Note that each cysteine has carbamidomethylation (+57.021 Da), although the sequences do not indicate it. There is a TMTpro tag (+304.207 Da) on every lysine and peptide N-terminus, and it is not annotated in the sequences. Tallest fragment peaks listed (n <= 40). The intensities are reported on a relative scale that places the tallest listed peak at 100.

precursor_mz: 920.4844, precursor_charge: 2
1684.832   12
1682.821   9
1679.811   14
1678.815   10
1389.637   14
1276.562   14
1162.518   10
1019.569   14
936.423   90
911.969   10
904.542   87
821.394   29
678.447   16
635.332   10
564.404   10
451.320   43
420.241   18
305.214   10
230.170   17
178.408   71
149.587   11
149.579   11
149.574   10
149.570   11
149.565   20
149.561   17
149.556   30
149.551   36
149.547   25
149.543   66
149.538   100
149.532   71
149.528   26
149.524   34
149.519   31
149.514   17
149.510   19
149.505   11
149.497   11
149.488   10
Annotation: 305.214: tag ion, 420.241: b(1), 451.320: y(1), 564.404: y(2), 635.332: b(3), 678.447: y(3), 821.394: b(5), 904.542: y(5), 911.969: precursor-NH3(2+), 936.423: b(6), 1019.569: y(6), 1162.518: b(8), 1276.562: b(9), 1389.637: b(10)
Top candidate: DSQADDPENIK (very strong, 99%)
Explained intensity: 35%; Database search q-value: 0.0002; Protein: Eukaryotic translation initiation factor 4 gamma 3 (EIF4G3, O43432); Precursor neutral mass: 1838.954 Da; Order not shown by the fragments: S2-Q3, A4-D5, P7-E8

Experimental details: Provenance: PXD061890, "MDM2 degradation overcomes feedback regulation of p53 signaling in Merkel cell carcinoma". Taxon: Homo sapiens. Digestion was done with trypsin. Instrument and fragmentation method: Orbitrap Fusion Lumos, HCD.